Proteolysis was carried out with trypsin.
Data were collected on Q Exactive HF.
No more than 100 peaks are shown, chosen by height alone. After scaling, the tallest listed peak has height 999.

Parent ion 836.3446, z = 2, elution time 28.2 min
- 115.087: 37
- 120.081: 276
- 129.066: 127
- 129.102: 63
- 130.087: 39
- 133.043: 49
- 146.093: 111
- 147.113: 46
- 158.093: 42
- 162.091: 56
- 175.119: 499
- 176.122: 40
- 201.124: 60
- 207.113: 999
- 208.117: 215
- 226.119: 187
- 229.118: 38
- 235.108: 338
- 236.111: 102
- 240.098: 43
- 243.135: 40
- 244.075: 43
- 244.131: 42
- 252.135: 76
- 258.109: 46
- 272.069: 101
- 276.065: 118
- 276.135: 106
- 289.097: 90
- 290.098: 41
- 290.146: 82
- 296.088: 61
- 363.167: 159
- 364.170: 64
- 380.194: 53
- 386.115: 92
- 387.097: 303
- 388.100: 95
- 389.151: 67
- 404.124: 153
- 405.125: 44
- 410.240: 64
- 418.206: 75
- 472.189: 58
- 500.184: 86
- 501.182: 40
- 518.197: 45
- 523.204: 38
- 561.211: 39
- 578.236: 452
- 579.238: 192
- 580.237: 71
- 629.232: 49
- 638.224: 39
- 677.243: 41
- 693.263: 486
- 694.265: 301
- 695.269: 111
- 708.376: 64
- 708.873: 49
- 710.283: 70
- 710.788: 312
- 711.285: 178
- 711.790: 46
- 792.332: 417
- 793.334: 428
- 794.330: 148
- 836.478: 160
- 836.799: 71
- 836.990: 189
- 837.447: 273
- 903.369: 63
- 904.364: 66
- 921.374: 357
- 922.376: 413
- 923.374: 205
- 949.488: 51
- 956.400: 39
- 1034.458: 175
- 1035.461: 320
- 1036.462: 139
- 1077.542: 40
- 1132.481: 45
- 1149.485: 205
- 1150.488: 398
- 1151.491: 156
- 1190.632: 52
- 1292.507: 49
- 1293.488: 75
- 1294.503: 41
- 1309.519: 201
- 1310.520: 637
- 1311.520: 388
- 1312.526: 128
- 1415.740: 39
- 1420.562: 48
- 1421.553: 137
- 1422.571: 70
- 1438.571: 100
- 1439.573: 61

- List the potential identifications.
  1. SFQC[Carbamidomethyl]DLEVDC[Carbamidomethyl]QDR | 99%

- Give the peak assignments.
  120.081: F immonium, 133.043: C(cam) immonium, 158.093: y1-17, 175.119: y1, 176.122: y1 isotope, 201.124: int DL-28, 207.113: a2, 208.117: a2 isotope, 229.118: int DL, 235.108: b2, 236.111: b2 isotope, 243.135: int LE, 276.065: int C[Carbamidomethyl]D, 276.135: int FQ, 289.097: int QC[Carbamidomethyl], 290.098: int QC[Carbamidomethyl] isotope, 290.146: y2, 363.167: b3, 364.170: b3 isotope, 389.151: int C[Carbamidomethyl]DL, 404.124: int QC[Carbamidomethyl]D, 405.125: int QC[Carbamidomethyl]D isotope, 418.206: y3, 561.211: y4-17, 578.236: y4, 579.238: y4 isotope, 580.237: y4 2nd isotope, 638.224: b5, 693.263: y5, 694.265: y5 isotope, 695.269: y5 2nd isotope, 710.283: y11-18^2, 792.332: y6, 793.334: y6 isotope, 903.369: y7-18, 921.374: y7, 922.376: y7 isotope, 923.374: y7 2nd isotope, 1034.458: y8, 1149.485: y9, 1309.519: y10